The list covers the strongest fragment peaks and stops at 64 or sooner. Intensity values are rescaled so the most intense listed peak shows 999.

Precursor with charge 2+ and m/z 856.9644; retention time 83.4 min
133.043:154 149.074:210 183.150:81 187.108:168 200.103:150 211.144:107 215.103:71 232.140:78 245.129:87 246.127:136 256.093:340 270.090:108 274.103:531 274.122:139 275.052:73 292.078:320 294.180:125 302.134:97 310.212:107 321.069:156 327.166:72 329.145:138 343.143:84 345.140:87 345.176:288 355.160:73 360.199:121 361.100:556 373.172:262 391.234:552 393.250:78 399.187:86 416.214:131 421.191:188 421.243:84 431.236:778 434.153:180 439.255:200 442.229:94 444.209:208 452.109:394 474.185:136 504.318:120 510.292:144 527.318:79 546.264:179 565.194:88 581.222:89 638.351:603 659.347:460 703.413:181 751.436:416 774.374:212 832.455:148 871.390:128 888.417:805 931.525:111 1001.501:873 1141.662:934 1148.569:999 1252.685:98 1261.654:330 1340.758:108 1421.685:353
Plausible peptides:
1. ASDVAQPLVEAQIPFK 99%
Modifications: none
Calculated monoisotopic mass: 1711.9145 Da
Mass error: -0.1 ppm
Bonds covered: 10 of 15
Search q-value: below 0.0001
Protein's organism: Cajanus cajan
Neutral mass: 1711.914 Da
Marked peaks:
mz,ion
256.09,b3-H2O+
274.10,b3+
294.18,y2+
302.13,int. SDV
310.21,int. PLV
329.15,int. EAQ
345.18,a4+
355.16,b4-H2O+
373.17,b4+
391.23,y3+
416.21,a5+
439.26,int. PLVE
442.23,int. EAQI
444.21,b5+
504.32,y4+
510.29,int. PLVEA
638.35,int. PLVEAQ
703.41,y6+
832.46,y7+
931.53,y8+
1141.66,y10+
1252.69,y11-NH3+
1340.76,y12+
Another precursor seems to contribute: MC(+57.02)C(+57.02)LFINDLDAGAGR (2+, m/z 856.88): y2+ 232.14, b2+ 292.08, y4+ 360.20, y5+ 431.24, b3+ 452.11, y6+ 546.26, b4+ 565.19, y7+ 659.35, y8+ 774.37, y9+ 888.42, y10+ 1001.50, y11+ 1148.57, y12+ 1261.65, y13+ 1421.69

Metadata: The sample originates from Cajanus cajan. Experimental condition: material: leaf. Digestion: trypsin. The instrument used was Q Exactive HF.